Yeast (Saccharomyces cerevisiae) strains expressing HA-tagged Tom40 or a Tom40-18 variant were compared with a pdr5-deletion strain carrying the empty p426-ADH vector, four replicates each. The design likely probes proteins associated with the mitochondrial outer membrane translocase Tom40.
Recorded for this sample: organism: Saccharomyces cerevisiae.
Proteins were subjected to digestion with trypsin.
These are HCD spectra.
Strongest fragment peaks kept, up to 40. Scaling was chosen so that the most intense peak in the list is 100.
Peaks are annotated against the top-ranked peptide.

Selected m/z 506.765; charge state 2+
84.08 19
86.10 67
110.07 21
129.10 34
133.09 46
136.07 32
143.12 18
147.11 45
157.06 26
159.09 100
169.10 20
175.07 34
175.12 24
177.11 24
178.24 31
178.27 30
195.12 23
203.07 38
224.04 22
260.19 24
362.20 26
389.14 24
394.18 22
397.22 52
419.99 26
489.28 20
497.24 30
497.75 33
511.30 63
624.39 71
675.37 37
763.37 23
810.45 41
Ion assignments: 147.11 = y_1, 260.19 = y_2, 511.30 = y_4, 624.39 = y_5, 810.45 = y_6, 203.07 = b_2, 389.14 = b_3, 129.10 = y_1-H2O, 397.22 = y_6-NH3^2, 175.07 = a_2, 497.75 = p-H2O^2, 84.08 = Imm-K-NH3, 86.10 = Imm-L/I, 110.07 = Imm-H, 159.09 = Imm-W
Call: SDWINHLK, probability 0.99
Modified residues: none | Elemental formula: C46H69N13O13 | Intensity explained: 58% | Bond coverage: 5 of 7 | Residues the ladder does not order: S1-D2, N5-H6